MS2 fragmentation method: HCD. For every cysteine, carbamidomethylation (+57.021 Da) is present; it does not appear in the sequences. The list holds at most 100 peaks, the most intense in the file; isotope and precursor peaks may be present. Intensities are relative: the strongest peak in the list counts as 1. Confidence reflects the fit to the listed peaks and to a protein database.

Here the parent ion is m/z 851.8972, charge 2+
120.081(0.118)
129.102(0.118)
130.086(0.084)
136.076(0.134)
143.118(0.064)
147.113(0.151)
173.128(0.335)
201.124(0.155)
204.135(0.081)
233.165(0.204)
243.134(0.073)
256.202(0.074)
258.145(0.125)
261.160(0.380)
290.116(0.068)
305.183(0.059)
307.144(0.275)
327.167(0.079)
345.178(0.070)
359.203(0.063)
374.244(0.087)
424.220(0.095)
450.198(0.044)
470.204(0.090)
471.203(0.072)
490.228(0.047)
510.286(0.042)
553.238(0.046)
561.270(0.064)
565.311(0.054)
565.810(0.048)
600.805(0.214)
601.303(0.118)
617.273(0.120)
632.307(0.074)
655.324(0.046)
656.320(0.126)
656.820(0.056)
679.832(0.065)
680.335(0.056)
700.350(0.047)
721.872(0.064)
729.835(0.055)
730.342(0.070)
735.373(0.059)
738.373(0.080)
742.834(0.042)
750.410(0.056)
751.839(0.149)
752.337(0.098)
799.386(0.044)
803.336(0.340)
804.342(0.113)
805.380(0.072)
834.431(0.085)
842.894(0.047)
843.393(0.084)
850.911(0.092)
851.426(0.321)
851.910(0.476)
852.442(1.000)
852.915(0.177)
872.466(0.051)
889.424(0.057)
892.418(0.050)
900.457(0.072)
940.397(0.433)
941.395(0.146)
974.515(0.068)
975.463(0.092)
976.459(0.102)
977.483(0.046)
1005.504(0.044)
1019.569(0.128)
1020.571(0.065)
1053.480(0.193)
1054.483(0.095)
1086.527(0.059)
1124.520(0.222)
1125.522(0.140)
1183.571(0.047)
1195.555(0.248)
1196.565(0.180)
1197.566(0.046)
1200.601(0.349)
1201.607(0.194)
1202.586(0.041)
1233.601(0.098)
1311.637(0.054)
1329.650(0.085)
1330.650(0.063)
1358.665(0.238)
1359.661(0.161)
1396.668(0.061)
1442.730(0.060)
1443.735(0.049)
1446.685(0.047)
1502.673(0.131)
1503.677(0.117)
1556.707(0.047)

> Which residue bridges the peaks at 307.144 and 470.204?
gap=163.060; residue=tyrosine (Y); residue mass=163.063

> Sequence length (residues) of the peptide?
The peptide is 15 residues long.

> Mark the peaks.
y1 (147.113); y2 (307.144); y3 (470.204); y4 (617.273); y6 (803.336); y7 (940.397); y8 (1053.480); y9 (1124.520); y10 (1195.555); y13 (1502.673); y13 2+ (751.839); b2 (201.124); b3 (258.145); b4 (345.178); b9 (900.457); b11 (1086.527); b12 (1233.601); y1-H2O (129.102); y1-NH3 (130.086); y2-NH3 (290.116); y13-H2O 2+ (742.834); b4-H2O (327.167); b5-H2O (490.228); b6-H2O (561.270); b7-H2O (632.307); a2 (173.128); a9 (872.466); p-H2O 2+ (842.894); p-NH3 2+ (843.393); immonium F (120.081); immonium Y (136.076); y13 2+ 13C (752.337); y6 13C (804.342); y7 13C (941.395); y8 13C (1054.483); y9 13C (1125.522); y10 13C (1196.565); y10 13C2 (1197.566); y13 13C (1503.677)

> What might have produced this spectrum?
{"SLGSYAALHGEFYCK": "almost certain, 99%"}

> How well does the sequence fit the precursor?
The theoretical m/z is 851.8983, which gives an error of -1.3 ppm.

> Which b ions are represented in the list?
b2, b3, b4, b9, b11 and b12.